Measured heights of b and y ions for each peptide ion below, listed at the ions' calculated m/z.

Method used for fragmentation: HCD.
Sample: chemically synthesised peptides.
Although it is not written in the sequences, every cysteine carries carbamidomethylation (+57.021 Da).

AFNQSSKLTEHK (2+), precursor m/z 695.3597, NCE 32
1. 147.113/360 <y1>
2. 219.113/590 <b2>
3. 284.172/800 <y2>
4. 333.156/300 <b3>
5. 413.214/120 <y3>
6. 461.214/160 <b4>
7. 465.256/100 <y8++>
8. 514.262/370 <y4>
9. 529.285/120 <y9++>
10. 548.246/130 <b5>
11. 586.307/780 <y10++>
12. 622.307/160 <b11++>
13. 627.346/460 <y5>
14. 659.841/310 <y11++>
15. 755.441/280 <y6>
16. 763.373/70 <b7>
17. 842.473/520 <y7>
18. 876.457/210 <b8>
19. 929.505/1000 <y8>
20. 1057.564/270 <y9>
21. 1106.548/380 <b10>
22. 1171.607/540 <y10>
23. 1243.607/110 <b11>

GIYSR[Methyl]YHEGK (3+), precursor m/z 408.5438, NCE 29
1. 147.113/40 <y1>
2. 171.113/60 <b2>
3. 204.134/180 <y2>
4. 333.177/60 <y3>
5. 402.212/10 <y6++>
6. 445.728/160 <y7++>
7. 446.227/50 <b7++>
8. 470.236/20 <y4>
9. 527.259/1000 <y8++>
10. 633.299/20 <y5>
11. 890.448/10 <y7>

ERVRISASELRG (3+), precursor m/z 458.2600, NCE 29
1. 232.140/20 <y2>
2. 271.164/150 <b4++>
3. 281.153/40 <y5++>
4. 286.151/50 <b2>
5. 327.706/30 <b5++>
6. 345.224/590 <y3>
7. 371.222/40 <b6++>
8. 406.741/20 <b7++>
9. 450.257/180 <b8++>
10. 474.267/120 <y4>
11. 494.780/60 <y9++>
12. 514.778/1000 <b9++>
13. 544.315/200 <y10++>
14. 561.299/330 <y5>
15. 571.320/180 <b10++>
16. 632.336/200 <y6>
17. 719.368/160 <y7>
18. 832.452/50 <y8>

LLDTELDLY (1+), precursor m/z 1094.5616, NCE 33
1. 182.081/130 <y1>
2. 227.175/570 <b2>
3. 295.165/150 <y2>
4. 342.202/1000 <b3>
5. 443.250/410 <b4>
6. 572.293/720 <b5>
7. 685.377/170 <b6>
8. 800.404/320 <b7>
9. 913.488/90 <b8>

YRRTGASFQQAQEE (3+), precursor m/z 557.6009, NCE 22
1. 148.060/260 <y1>
2. 277.103/200 <y2>
3. 405.162/60 <y3>
4. 470.243/30 <b8++>
5. 476.199/30 <y4>
6. 534.273/180 <b9++>
7. 598.302/410 <b10++>
8. 604.257/10 <y5>
9. 633.821/590 <b11++>
10. 697.850/1000 <b12++>
11. 754.366/40 <y13++>
12. 762.371/410 <b13++>

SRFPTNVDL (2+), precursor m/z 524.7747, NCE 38
1. 132.102/280 <y1>
2. 244.140/160 <b2>
3. 247.129/260 <y2>
4. 352.180/10 <b6++>
5. 391.209/230 <b3>
6. 401.714/20 <b7++>
7. 589.309/170 <b5>
8. 658.341/30 <y6>
9. 703.352/1000 <b6>
10. 802.421/90 <b7>
11. 917.448/280 <b8>

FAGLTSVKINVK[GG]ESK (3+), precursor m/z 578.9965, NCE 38
1. 147.113/340 <y1>
2. 219.113/1000 <b2>
3. 234.145/610 <y2>
4. 276.134/810 <b3>
5. 363.187/210 <y3>
6. 530.311/420 <y8++>
7. 579.846/90 <y9++>
8. 605.325/570 <y4>
9. 623.362/180 <y10++>
10. 673.886/490 <y11++>
11. 704.394/290 <y5>
12. 730.428/630 <y12++>
13. 758.938/400 <y13++>
14. 794.457/230 <y14++>
15. 818.437/800 <y6>
16. 931.521/890 <y7>
17. 1059.616/700 <y8>
18. 1158.684/150 <y9>
19. 1245.716/230 <y10>
20. 1346.764/70 <y11>

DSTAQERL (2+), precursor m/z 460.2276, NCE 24
1. 132.102/250 <y1>
2. 203.066/320 <b2>
3. 273.156/50 <y4++>
4. 288.203/110 <y2>
5. 304.114/110 <b3>
6. 308.674/50 <y5++>
7. 359.198/480 <y6++>
8. 375.151/80 <b4>
9. 394.680/180 <b7++>
10. 417.246/410 <y3>
11. 503.210/40 <b5>
12. 545.304/1000 <y4>
13. 616.341/880 <y5>
14. 717.389/630 <y6>
15. 804.421/70 <y7>